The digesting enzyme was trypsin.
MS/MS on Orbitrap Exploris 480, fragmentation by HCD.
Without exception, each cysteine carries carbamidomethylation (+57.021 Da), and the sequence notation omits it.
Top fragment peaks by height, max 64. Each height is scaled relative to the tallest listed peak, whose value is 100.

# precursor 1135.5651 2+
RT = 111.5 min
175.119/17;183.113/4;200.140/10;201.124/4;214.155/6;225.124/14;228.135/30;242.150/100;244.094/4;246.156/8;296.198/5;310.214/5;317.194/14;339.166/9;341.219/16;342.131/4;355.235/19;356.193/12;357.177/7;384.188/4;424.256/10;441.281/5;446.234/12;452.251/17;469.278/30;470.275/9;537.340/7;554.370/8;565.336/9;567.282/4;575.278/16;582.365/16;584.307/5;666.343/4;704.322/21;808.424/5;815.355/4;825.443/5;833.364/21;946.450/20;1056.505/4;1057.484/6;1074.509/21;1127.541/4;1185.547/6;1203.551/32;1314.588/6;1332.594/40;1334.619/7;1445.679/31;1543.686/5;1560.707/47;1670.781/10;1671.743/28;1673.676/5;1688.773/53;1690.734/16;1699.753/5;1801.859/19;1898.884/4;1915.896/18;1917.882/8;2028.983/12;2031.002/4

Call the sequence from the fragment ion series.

The precursor's neutral mass is 2269.116 Da, given m/z 1135.5651 and charge 2+.

y ladder, read from the C-terminal end, beginning with water plus a proton (19.018):
y1 175.119: +156.101 = R
y2 246.156: +71.037 = A
y3 317.194: +71.038 = A
y4 446.234: +129.040 = E
y5 575.278: +129.044 = E
y6 704.322: +129.044 = E
y7 833.364: +129.042 = E
y8 946.450: +113.086 = L/I
y9 1074.509: +128.059 = Q
y10 1203.551: +129.042 = E
y11 1332.594: +129.043 = E
y12 1445.679: +113.085 = L/I
y13 1560.707: +115.028 = D
y14 1688.773: +128.066 = Q
y15 1801.859: +113.086 = L/I
y16 1915.896: +114.037 = N
y17 2028.983: +113.087 = L/I
MH+ exceeds the last y ion by 241.14, corresponding to a gap (could be L/I + Q, in either order)

b ions read from the N-terminal end; the starting point is a proton (1.007):
b2 242.150: +241.143 = a gap (could be L/I + Q, in either order)
b3 355.235: +113.085 = L/I
b4 469.278: +114.043 = N
b5 582.365: +113.087 = L/I
b7 825.443: +243.078 = a gap (could be D + Q, or E + N, in either order)

Partial sequence: <gap 241.143>LNLQDLEEQLEEEEAAR. L stands for leucine or isoleucine, which have the same mass.

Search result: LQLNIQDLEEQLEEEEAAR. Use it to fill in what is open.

241.143 = LQ (calculated 241.143)
The whole peptide comes to 2269.107 Da, against 2269.116 measured.

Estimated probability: 0.99
Assigned peaks: y1 = 175.119 | internal-LN-CO = 200.140 | a2 = 214.155 | b2-NH3 = 225.124 | internal-LN = 228.135 | b2 = 242.150 | internal-QD = 244.094 | y2 = 246.156 | y3 = 317.194 | internal-LNI = 341.219 | b3 = 355.235 | internal-QLN = 356.193 | internal-IQD = 357.177 | a4 = 441.281 | y4 = 446.234 | b4-NH3 = 452.251 | b4 = 469.278 | a5 = 554.370 | b5-NH3 = 565.336 | y5 = 575.278 | b5 = 582.365 | y6 = 704.322 | b7-NH3 = 808.424 | y7-H2O = 815.355 | b7 = 825.443 | y7 = 833.364 | y8 = 946.450 | y9-H2O = 1056.505 | y9-NH3 = 1057.484 | y9 = 1074.509 | y10-H2O = 1185.547 | y10 = 1203.551 | y11-H2O = 1314.588 | y11 = 1332.594 | y12 = 1445.679 | y13-NH3 = 1543.686 | y13 = 1560.707 | y14-NH3 = 1671.743 | y14 = 1688.773 | y15 = 1801.859 | y16 = 1915.896 | y17 = 2028.983